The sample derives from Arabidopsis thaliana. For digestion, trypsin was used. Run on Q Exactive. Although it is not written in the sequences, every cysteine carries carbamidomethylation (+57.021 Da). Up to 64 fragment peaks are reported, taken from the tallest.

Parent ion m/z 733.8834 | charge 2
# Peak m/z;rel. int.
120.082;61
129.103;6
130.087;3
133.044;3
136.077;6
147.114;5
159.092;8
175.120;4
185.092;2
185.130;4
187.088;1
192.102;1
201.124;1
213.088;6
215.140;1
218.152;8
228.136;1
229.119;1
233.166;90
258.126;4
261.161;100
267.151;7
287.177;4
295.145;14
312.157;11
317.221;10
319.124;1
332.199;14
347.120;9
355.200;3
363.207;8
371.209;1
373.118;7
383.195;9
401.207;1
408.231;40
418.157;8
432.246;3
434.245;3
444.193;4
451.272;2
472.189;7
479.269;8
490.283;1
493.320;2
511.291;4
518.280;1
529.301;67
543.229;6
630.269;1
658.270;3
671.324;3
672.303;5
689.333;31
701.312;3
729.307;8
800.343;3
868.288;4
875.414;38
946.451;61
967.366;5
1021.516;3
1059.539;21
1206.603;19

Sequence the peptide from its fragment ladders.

Given a precursor m/z of 733.8834 and a charge of 2+, the neutral mass equals 1465.752 Da.

Start at 19.018 (water plus a proton) and follow the y series from the C-terminus:
y1 147.114: +128.096 = K
y2 218.152: +71.038 = A
y3 317.221: +99.069 = V
y4 432.246: +115.025 = D
y5 529.301: +97.055 = P
y6 689.333: +160.032 = C(+57.02)
y7 875.414: +186.081 = W
y8 946.451: +71.037 = A
y9 1059.539: +113.088 = L/I
y10 1206.603: +147.064 = F
End of the y ladder to MH+: 260.16 = a mass that would fit F + L/I

With a proton (1.007) as the starting point, the b ladder from the N-terminus reads:
b2 261.161: +260.154 = a mass that would fit F + L/I
b3 408.231: +147.070 = F

Reading, N- to C-terminus: (260.154 Da)FLAWCPDVAK (unresolved stretches are given as masses). Leu and Ile weigh the same, so both are written L.

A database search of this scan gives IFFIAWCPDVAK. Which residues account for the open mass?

- IF: calculated 260.152, observed 260.154
Peptide mass: 1465.743 Da (calculated).

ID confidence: 99%
Fragment ions:
120.082 → immonium F
129.103 → y1-H2O
130.087 → y1-NH3
133.044 → immonium C(cam)
147.114 → y1
159.092 → immonium W
185.092 → PD-CO internal
185.130 → IA internal
201.124 → y2-NH3
213.088 → PD internal
218.152 → y2
233.166 → a2
258.126 → AW internal
261.161 → b2
267.151 → FF-CO internal
295.145 → FF internal
312.157 → PDV internal
317.221 → y3
319.124 → WC-CO internal
332.199 → FIA internal
347.120 → WC internal
371.209 → IAW internal
373.118 → CPD internal
383.195 → PDVA internal
408.231 → b3
418.157 → AWC internal
432.246 → y4
472.189 → CPDV internal
479.269 → FFIA internal
511.291 → y5-H2O
518.280 → FIAW internal
529.301 → y5
671.324 → y6-H2O
672.303 → y6-NH3
689.333 → y6
875.414 → y7
946.451 → y8
1059.539 → y9
1206.603 → y10